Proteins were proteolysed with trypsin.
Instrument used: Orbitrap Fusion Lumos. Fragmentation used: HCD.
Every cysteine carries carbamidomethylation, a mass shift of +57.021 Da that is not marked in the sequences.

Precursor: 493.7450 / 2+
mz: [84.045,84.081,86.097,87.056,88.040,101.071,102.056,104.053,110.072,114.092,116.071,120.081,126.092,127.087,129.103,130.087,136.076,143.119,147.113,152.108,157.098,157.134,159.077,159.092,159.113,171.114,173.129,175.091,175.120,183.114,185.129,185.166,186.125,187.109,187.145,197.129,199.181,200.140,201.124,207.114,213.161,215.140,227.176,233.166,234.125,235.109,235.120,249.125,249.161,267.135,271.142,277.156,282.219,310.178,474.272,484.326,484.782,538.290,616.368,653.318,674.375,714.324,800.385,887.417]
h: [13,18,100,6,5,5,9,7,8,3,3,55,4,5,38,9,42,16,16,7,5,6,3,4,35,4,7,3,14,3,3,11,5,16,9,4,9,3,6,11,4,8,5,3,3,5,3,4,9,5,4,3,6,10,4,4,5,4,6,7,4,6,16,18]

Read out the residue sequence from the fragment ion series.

A precursor at m/z 493.7450 with charge 2+ means a neutral mass of 985.475 Da.

For the y series, read from the C-terminus and start from water plus a proton (19.018):
y1 147.113: +128.095 = K
y2 310.178: +163.065 = Y
y4 538.290: +228.112 = possibly D + L/I, or E + V, or M + P (order not shown)
y5 653.318: +115.028 = D
y6 800.385: +147.067 = F
y7 887.417: +87.032 = S
Remaining mass between the last y ion and MH+: 99.07 = V

The steps fix VSFD(228.112 Da)YK, where a mass stands for residues that they leave open.

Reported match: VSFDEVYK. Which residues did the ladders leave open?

228.112: EV, 228.111 by calculation
Total: 985.476 Da calculated, 985.475 Da from the precursor.

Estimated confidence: 99%
Peak annotations: 84.045 is immonium E-H2O, 84.081 is immonium K-NH3, 88.040 is immonium D, 102.056 is immonium E, 120.081 is immonium F, 129.103 is y1-H2O, 130.087 is y1-NH3, 136.076 is immonium Y, 147.113 is y1, 159.113 is a2, 187.109 is b2, 310.178 is y2, 538.290 is y4, 653.318 is y5, 800.385 is y6, 887.417 is y7